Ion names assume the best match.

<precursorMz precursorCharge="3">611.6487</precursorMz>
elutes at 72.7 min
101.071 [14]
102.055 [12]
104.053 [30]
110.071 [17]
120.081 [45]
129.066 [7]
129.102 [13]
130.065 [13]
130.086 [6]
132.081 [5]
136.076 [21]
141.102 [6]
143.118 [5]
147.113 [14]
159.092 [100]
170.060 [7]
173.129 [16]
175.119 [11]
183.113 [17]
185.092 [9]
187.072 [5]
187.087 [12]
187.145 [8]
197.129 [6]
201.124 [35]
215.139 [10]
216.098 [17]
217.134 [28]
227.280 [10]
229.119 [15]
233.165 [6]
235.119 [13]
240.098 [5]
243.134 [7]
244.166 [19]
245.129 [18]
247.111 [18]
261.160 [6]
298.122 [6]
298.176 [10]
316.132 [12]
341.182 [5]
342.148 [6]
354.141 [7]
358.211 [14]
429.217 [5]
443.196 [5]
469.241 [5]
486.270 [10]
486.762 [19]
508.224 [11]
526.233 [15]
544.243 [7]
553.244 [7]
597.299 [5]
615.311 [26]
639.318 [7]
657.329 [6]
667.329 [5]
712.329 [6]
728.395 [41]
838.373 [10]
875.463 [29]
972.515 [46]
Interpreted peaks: y1 +K (147.113), y2 +P (244.166), y3 +N (358.211), y4 +Q (486.270), y5 +E (615.311), y6 +L (728.395), y7 +F (875.463), y8 +P (972.515), y8++ (486.762), b2 +EV (229.119), y1-H2O (129.102), y1-NH3 (130.086), y3-NH3 (341.182), y4-NH3 (469.241), y5-H2O (597.299), b3-H2O (342.148), b4-H2O (443.196), b5-H2O (544.243), b6-H2O (657.329), a1 (102.055), a2 (201.124), internal-TL-CO (187.145), internal-TL-H2O (197.129), internal-TL (215.139), internal-PF-CO (217.134), internal-FL-CO (233.165), internal-LE (243.134), internal-PF (245.129), internal-FL (261.160), imm Q (101.071), imm M (104.053), imm F (120.081), imm W (159.092)
Proposed peptides:
* EVMTTLWPFLEQNPK, 99%
PTMs: none | Molecular formula: C85H129N19O24S | Precursor error: +3.5 ppm | Explained intensity: 66% | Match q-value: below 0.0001 | Precursor neutral mass: 1831.924 Da | Order taken from the database: E1-V2, M3-W7

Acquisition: enzyme=trypsin. Ion dissociation was performed by HCD.